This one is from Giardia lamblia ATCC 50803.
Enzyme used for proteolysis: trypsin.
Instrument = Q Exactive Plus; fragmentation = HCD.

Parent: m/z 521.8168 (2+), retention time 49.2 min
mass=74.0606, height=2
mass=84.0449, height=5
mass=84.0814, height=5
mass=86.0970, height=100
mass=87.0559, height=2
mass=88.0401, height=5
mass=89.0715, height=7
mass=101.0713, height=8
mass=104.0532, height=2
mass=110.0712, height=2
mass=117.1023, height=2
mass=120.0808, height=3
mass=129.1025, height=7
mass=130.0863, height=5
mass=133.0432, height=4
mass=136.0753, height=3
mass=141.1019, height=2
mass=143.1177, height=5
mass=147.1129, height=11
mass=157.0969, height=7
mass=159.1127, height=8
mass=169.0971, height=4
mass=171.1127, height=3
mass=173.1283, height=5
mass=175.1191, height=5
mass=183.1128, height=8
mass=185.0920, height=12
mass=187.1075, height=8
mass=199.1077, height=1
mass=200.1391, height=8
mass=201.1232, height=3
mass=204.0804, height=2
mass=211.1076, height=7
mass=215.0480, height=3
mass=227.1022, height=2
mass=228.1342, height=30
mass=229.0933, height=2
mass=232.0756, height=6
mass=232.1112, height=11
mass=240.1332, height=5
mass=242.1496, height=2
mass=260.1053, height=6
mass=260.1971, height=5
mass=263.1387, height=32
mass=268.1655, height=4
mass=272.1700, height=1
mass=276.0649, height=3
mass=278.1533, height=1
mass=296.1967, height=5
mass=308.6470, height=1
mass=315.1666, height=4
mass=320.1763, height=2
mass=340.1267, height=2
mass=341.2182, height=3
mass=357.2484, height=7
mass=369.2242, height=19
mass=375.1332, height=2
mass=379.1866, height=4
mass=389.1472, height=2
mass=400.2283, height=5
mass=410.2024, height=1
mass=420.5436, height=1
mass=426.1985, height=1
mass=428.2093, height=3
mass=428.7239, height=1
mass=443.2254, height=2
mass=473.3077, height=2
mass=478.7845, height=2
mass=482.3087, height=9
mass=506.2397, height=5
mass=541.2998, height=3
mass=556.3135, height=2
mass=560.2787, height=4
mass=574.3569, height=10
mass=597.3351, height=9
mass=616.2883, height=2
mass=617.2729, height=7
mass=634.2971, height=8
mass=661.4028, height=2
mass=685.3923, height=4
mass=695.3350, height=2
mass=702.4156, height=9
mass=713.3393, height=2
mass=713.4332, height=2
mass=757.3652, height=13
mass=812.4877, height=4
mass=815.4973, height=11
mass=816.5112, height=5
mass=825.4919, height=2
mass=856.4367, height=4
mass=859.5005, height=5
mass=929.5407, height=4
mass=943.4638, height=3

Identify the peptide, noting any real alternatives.
LNIQTNVIK - 99%

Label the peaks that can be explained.
immonium T at 74.06; immonium Q-NH3 at 84.04; immonium K-NH3 at 84.08; immonium L/I at 86.10; immonium N at 87.06; immonium Q at 101.07; y1-H2O+ at 129.10; y1-NH3+ at 130.09; y1+ at 147.11; a2+ at 200.14; b2-NH3+ at 211.11; b2+ at 228.13; y2+ at 260.20; int. TNV at 315.17; b3+ at 341.22; int. QTNV at 443.23; y4+ at 473.31; y5+ at 574.36; y6-NH3+ at 685.39; y6+ at 702.42; y7+ at 815.50; y8+ at 929.54
Probably co-isolated: VSVC(+57.02)DIPPR, 2+, precursor 521.77. Ions: y1+ at 175.12; b2+ at 187.11; y2+ at 272.17; y3+ at 369.22; y4+ at 482.31; y5+ at 597.34; y6+ at 757.37; y7+ at 856.44; y8+ at 943.46